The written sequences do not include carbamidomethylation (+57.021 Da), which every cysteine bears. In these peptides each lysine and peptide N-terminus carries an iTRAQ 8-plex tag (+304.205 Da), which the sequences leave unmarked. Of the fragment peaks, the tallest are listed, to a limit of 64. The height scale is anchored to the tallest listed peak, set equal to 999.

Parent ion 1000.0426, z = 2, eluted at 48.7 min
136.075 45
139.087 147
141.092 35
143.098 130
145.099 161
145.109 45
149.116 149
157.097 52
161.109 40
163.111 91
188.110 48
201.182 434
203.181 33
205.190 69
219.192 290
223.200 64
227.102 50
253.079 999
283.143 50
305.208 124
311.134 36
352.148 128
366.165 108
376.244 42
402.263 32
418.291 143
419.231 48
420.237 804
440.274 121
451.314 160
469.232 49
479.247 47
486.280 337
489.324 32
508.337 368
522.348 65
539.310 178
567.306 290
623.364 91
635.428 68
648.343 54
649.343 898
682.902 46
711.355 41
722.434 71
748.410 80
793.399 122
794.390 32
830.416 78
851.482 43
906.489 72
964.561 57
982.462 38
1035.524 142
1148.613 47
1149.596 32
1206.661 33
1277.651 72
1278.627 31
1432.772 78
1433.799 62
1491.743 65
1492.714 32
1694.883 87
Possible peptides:
  DFPELELEVN[+0.9840]GK	very high
Mods: deamidation on N10
Molecular formula: C76[13C]14H143N19[15N]2O29
Mass error: -3.2 ppm
Explained intensity: 32%
Cleavages seen: 10 of 11
Organism: Penaeus vannamei
Measured neutral mass: 1998.071 Da
Peak labels:
mz,ion
451.314,y1 +K
508.337,y2 +G
623.364,y3 +N[+0.9840]
722.434,y4 +V
851.482,y5 +E
964.561,y6 +L
1432.772,y10
420.237,b1 +D
567.306,b2 +F
793.399,b4 +PE
906.489,b5 +L
1035.524,b6 +E
1148.613,b7 +L
1277.651,b8 +E
1491.743,b10 +VN[+0.9840]
539.310,a2
711.355,int PELELE

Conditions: The sample under study is from Penaeus vannamei. Recorded for this sample: material: hepatopancreas; treatment: white spot syndrome virus infection; time: 12 h post infection. Proteins were cut into peptides with trypsin. Acquisition instrument: Q Exactive HF.